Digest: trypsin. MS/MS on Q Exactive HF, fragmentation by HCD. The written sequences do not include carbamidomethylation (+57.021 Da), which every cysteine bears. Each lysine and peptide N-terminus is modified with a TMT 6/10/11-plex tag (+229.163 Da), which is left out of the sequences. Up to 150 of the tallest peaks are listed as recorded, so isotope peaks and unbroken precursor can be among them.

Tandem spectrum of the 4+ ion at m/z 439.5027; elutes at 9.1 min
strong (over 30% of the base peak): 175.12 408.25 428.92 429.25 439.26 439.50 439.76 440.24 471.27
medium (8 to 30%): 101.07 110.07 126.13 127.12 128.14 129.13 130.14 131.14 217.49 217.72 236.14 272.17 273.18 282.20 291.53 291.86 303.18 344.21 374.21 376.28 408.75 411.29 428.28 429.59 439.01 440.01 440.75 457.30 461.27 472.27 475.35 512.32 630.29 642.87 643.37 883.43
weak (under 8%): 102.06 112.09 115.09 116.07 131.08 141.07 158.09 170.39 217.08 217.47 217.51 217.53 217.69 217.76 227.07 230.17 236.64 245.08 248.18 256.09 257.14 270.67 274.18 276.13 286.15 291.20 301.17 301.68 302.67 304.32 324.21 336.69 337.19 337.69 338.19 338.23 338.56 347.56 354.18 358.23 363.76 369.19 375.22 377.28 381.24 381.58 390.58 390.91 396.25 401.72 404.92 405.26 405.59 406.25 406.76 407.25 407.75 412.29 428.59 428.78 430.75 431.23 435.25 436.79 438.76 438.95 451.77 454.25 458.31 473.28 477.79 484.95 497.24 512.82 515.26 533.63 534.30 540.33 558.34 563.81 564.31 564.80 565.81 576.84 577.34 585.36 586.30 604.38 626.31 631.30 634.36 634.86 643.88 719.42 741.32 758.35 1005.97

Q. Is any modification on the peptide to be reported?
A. No modification to report.

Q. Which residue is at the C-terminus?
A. The residue is arginine (R).

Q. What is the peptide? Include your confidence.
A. RKEPAEDPAQR (0.95)

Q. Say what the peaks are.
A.
ion	m/z
imm Q	101.07
imm E	102.06
imm R-NH3	112.09
reporter	126.13
reporter	127.12
reporter	128.14
reporter	129.13
reporter	130.14
reporter	131.14
y1-NH3+	158.09
y1+	175.12
int ED-CO	217.08
int ED-H2O	227.07
tag ion	230.17
y4++	236.14
y4++ isotope	236.64
int ED	245.08
y2-NH3+	286.15
b3+++	291.53
b3+++ isotope	291.86
y2+	303.18
b5+++	347.56
b2-NH3++	363.76
y3+	374.21
y3+ isotope	375.22
b6+++	390.58
b3-NH3++	428.28
b3-NH3++ isotope	428.78
b7+++	428.92
b7+++ isotope	429.25
b7+++ 2nd isotope	429.59
b3++	436.79
precursor++++	439.50
precursor++++ isotope	439.76
precursor++++ 2nd isotope	440.01
y4-NH3+	454.25
b8+++	461.27
y4+	471.27
y4+ isotope	472.27
y4+ 2nd isotope	473.28
b9+++	484.95
b5-NH3++	512.32
b5-NH3++ isotope	512.82
b6-NH3++	576.84
b6++	585.36
y5+	586.30
b7-NH3++	634.36
b7-NH3++ isotope	634.86
b7++	642.87
b7++ isotope	643.37
b7++ 2nd isotope	643.88
y8+	883.43

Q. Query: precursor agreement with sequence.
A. Using the theoretical m/z of 439.5033, one obtains an error of -1.4 ppm.

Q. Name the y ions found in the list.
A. y1, y2, y3, y4, y5 and y8.

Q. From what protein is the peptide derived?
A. tRNA (guanine(26)-N(2))-dimethyltransferase (Trmt1, A0A140UHW6), residues 586 to 596.